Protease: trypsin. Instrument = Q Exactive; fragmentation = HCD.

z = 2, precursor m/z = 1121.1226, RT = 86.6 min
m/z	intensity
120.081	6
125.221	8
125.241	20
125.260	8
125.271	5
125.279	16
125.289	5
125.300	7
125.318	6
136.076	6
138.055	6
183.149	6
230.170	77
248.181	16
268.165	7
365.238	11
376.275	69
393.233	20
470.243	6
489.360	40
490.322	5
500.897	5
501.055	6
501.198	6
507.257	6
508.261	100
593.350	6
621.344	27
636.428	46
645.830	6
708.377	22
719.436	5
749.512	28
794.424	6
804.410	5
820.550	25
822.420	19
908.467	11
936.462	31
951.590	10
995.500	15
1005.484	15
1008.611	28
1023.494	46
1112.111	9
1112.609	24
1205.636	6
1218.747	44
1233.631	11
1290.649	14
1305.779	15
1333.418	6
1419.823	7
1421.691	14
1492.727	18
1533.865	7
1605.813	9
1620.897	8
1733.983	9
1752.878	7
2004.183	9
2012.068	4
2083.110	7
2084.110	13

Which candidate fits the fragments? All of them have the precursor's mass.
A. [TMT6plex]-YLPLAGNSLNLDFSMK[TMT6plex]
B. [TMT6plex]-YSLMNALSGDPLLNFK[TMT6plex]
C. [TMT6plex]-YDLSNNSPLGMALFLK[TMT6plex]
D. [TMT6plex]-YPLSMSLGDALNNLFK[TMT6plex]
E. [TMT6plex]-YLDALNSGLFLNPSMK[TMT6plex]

C fits best. Ion types: b and y; matched: 2 for A, 3 for B, 26 for C, 5 for D and 4 for E.

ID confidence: 99%
Matched peaks:
120.08: imm F
136.08: imm Y
230.17: cleaved tag
268.17: int PLG
365.24: a1
376.28: y1
393.23: b1
470.24: int PLGMA
489.36: y2
508.26: b2
593.35: a3
621.34: b3
636.43: y3
708.38: b4
749.51: y4
794.42: a5
804.41: b5-H2O
820.55: y5
822.42: b5
908.47: a6
936.46: b6
951.59: y6
995.50: a7
1005.48: b7-H2O
1008.61: y7
1023.49: b7
1112.11: prec-H2O++
1112.61: prec-NH3++
1205.64: a9
1218.75: y9
1233.63: b9
1290.65: b10
1305.78: y10
1419.82: y11
1421.69: b11
1492.73: b12
1533.87: y12
1605.81: b13
1620.90: y13
1733.98: y14
1752.88: b14